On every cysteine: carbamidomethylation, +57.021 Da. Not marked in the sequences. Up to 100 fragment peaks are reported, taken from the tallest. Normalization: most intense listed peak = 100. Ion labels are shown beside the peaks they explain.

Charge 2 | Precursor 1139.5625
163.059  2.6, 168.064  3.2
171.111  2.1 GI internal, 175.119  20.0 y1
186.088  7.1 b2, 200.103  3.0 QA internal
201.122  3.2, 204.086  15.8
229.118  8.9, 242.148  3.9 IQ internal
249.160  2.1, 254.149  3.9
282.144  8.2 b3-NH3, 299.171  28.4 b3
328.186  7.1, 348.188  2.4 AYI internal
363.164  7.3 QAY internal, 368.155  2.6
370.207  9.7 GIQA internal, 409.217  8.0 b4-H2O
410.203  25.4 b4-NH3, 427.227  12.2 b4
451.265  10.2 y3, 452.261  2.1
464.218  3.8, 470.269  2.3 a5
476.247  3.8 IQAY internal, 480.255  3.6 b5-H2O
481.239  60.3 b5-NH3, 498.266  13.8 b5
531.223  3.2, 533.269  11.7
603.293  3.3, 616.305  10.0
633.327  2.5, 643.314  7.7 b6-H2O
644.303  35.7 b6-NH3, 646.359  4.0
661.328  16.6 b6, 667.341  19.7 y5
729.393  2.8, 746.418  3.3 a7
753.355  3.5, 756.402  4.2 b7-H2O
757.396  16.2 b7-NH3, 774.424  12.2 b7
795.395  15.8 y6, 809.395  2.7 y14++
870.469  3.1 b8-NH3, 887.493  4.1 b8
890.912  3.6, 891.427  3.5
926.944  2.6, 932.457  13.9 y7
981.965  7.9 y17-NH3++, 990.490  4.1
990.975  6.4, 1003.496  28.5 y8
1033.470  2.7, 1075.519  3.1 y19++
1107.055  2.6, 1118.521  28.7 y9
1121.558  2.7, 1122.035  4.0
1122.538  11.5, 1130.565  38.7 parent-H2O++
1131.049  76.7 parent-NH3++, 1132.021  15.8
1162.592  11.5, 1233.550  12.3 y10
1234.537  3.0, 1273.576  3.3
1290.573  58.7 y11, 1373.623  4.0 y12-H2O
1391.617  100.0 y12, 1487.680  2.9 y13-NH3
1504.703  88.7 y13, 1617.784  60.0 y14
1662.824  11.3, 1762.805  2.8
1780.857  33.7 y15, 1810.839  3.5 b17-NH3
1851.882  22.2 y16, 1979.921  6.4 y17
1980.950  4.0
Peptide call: QGIQAYIITGDDAHQSEYIR (0.99)
Modified residues: none
Monoisotopic mass: 2277.1026 Da
Bonds covered: 17 of 19
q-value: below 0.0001
Species: Nasonia vitripennis
Order not shown by the fragments: S16-E17, Y18-I19

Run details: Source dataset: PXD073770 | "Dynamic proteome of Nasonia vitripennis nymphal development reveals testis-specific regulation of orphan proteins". The sample was sourced from Nasonia vitripennis. Protein cleavage by trypsin. Recorded on Q Exactive HF.